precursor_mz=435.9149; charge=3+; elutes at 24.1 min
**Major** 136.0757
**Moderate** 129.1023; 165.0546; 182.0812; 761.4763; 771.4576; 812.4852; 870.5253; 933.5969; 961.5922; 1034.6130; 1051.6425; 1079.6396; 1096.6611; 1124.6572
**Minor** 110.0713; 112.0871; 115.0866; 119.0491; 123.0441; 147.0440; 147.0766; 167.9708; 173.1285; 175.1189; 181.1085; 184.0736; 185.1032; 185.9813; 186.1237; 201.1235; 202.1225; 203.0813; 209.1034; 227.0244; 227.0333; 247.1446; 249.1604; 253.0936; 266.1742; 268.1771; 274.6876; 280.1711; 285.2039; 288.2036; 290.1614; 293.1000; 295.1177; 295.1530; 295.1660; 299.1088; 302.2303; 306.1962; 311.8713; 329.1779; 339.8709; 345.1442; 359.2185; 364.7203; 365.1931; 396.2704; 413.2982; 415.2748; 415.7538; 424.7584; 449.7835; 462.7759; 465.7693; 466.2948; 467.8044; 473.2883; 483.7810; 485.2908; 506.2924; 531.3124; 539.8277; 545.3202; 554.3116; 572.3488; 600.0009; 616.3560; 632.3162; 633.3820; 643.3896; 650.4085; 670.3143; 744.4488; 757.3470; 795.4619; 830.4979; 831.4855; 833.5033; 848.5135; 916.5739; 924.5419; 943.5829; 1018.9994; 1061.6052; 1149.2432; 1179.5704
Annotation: 182.0812 (y1 +Y) | 345.1442 (y2 +Y) | 285.2039 (b2 +KR) | 413.2982 (b3 +K) | 633.3820 (b5 +YG) | 761.4763 (b6 +K) | 848.5135 (b7 +S) | 424.7584 (b7^2+) | 961.5922 (b8 +L) | 1124.6572 (b9 +Y) | 268.1771 (b2-NH3) | 396.2704 (b3-NH3) | 280.1711 (b4-NH3^2+) | 616.3560 (b5-NH3) | 744.4488 (b6-NH3) | 830.4979 (b7-H2O) | 831.4855 (b7-NH3) | 415.7538 (b7-H2O^2+) | 943.5829 (b8-H2O) | 933.5969 (a8) | 1096.6611 (a9) | 112.0871 (imm. R-NH3) | 136.0757 (imm. Y)
Peptide matches:
1. KRKYGKSLYY - 0.99
Elemental formula: C62H96N16O15
Calculated mass: 1304.7241 Da
Error: -0.9 ppm

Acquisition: Taxon: Homo sapiens. Experimental condition: material: lung tumor tissue; clinical group: non-small cell lung carcinoma; extract: MHC class I immunoprecipitation (W6/32), eluted peptides. Digestion: none; peptides measured without protease treatment. The spectra were recorded on orbitrap.